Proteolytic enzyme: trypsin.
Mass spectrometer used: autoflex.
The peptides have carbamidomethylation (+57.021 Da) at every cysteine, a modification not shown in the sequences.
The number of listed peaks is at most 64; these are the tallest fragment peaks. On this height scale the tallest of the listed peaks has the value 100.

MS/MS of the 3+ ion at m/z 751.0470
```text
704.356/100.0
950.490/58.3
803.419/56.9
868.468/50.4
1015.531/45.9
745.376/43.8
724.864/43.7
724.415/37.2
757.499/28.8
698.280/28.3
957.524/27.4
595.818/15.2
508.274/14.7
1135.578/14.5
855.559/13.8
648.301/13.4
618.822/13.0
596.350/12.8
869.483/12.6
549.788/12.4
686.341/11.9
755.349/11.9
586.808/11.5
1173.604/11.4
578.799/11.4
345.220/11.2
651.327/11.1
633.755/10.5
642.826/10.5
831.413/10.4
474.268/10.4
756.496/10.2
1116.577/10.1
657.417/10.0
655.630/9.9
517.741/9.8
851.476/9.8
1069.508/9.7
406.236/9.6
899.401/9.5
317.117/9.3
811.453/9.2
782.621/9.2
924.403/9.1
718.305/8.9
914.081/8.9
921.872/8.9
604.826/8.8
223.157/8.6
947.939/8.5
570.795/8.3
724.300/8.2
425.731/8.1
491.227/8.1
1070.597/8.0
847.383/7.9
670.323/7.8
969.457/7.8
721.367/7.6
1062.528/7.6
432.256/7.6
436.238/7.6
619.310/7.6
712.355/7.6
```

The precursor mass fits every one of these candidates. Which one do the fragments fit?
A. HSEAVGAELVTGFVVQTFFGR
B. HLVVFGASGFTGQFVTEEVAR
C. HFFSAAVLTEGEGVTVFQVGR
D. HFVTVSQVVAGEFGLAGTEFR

B = HLVVFGASGFTGQFVTEEVAR. Matched b and y ions: 0 for A, 17 for B, 0 for C and 1 for D.

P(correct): 0.99
Annotated peaks: a2 223.16; y3 345.22; b9-H2O++ 425.73; y4 474.27; b10++ 508.27; b11-H2O++ 549.79; b5 596.35; y11++ 618.82; b13-NH3++ 642.83; b13++ 651.33; y6-H2O 686.34; y6 704.36; y13-NH3++ 712.36; b7 724.42; b14++ 724.86; p-NH3+++ 745.38; y7 803.42; b8 811.45; b9 868.47; y8 950.49; b10 1015.53; b11 1116.58; y10 1135.58; b12 1173.60